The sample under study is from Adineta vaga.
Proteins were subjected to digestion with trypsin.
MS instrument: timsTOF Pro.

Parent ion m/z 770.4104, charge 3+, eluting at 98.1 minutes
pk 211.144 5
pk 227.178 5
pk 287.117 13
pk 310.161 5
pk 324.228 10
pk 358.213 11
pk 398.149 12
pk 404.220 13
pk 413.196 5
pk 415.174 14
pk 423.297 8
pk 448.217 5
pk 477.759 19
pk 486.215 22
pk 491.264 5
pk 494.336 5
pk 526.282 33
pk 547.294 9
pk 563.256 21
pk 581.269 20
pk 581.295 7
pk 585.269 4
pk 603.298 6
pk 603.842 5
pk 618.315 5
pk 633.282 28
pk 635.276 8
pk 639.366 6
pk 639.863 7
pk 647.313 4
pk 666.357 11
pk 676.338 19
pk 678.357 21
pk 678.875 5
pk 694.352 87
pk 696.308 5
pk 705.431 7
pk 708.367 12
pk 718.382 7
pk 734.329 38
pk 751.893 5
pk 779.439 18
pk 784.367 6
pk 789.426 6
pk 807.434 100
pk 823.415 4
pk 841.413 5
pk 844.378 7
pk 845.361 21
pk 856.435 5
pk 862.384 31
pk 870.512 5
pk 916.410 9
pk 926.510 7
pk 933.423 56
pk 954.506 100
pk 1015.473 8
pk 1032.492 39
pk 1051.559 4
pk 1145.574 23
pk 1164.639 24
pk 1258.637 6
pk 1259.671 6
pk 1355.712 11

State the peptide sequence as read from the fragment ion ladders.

The precursor has m/z 770.4104 and charge 3+, which gives a neutral mass of 2308.209 Da.

y fragments, read from the C-terminus, starting with one water and one proton (19.018):
y2 287.117: +268.099 = possibly H + M (order not shown)
y3 415.174: +128.057 = Q
y4 486.215: +71.041 = A
y5 633.282: +147.067 = F
y6 734.329: +101.047 = T
y7 862.384: +128.055 = Q
y8 933.423: +71.039 = A
y9 1032.492: +99.069 = V
y10 1145.574: +113.082 = L/I
y12 1355.712: +210.138 = possibly L/I + P (order not shown)
From the final y ion to the whole peptide (MH+): 953.50 = a gap of unknown composition

b ladder, read from the N-terminal end, beginning with a proton (1.007):
b 581.269: +580.262 = a gap of unknown composition
b 694.352: +113.083 = L/I
b 807.434: +113.082 = L/I
b 954.506: +147.072 = F
b 1051.559: +97.053 = P
b 1164.639: +113.080 = L/I

So far the sequence reads <gap 580.262>LLFPLLVAQTFAQ<gap 268.099>, with masses in place of the unread parts. L = Leu or Ile.

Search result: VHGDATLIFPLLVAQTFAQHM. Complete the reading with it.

Gap 580.262 -> VHGDAT (580.261)
Gap 268.099 -> HM (268.099)
The peptide's calculated mass is 2308.204 Da.

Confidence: 99%
Fragment matches: 211.14 internal PL; 287.12 y2; 324.23 internal PLL; 358.21 internal IFP; 398.15 y3-NH3; 404.22 b8^2; 415.17 y3; 423.30 internal PLLV; 448.22 internal AQTF; 477.76 b9^2; 486.22 y4; 494.34 internal PLLVA; 526.28 b10^2; 563.26 b6-H2O; 581.27 b6; 633.28 y5; 639.37 b12^2; 639.86 b12^2+i; 666.36 a7; 676.34 b7-H2O; 678.36 y12^2; 694.35 b7; 734.33 y6; 751.89 y13^2; 779.44 b15-H2O^2; 789.43 b8-H2O; 807.43 b8; 844.38 y7-H2O; 845.36 y7-NH3; 862.38 y7; 926.51 a9; 933.42 y8; 954.51 b9; 1015.47 y9-NH3; 1032.49 y9; 1051.56 b10; 1145.57 y10; 1164.64 b11; 1355.71 y12